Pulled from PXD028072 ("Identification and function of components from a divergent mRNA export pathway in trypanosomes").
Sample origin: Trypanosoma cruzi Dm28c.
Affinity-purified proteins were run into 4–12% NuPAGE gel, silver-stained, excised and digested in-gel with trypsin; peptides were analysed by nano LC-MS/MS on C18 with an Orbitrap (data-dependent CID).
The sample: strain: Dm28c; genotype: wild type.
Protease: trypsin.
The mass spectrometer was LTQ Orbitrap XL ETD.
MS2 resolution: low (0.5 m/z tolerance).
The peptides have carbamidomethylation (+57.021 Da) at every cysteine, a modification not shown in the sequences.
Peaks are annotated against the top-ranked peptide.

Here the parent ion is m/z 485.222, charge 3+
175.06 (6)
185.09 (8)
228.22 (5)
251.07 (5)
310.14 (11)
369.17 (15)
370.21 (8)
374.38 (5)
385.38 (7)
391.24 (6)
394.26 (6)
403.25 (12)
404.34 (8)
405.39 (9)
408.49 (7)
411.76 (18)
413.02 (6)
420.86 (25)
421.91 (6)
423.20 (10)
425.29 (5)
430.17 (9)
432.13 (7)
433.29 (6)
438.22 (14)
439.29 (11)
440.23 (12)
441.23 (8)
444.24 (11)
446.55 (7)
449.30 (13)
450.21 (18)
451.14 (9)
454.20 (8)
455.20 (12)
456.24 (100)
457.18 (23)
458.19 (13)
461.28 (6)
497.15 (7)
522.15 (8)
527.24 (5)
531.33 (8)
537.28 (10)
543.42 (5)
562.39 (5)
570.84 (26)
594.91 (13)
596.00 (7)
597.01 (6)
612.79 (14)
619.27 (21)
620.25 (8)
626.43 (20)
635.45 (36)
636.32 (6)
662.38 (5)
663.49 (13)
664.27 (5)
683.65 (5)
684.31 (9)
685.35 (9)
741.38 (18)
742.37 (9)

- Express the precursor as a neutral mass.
  Neutral mass: 1452.644 Da; formula: (m/z − 1.00728) × 3.

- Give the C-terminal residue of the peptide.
  Arginine, i.e. R.

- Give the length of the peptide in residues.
  The peptide is 12 residues long.

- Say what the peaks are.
  175.06 [y1], 369.17 [y3], 456.24 [y4], 619.27 [y5], 310.14 [y5^2+], 403.25 [y6^2+], 570.84 [y9^2+], 635.45 [y10^2+], 684.31 [y11^2+], 185.09 [b2], 461.28 [b4], 457.18 [y4 isotope], 620.25 [y5 isotope]

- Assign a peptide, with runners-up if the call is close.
  SPEFTSWYSGHR
Estimated probability: 0.99
Next best: none

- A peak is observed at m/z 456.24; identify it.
  m/z: 456.24 | Ion: y4 | Description: the last 4 residues (SGHR), charge 1+

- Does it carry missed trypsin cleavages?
  Missed cleavages: none.

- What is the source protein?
  Nuclear transmembrane protein (TCDM_03630, V5B346), residues 147 to 158.

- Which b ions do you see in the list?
  b2 and b4.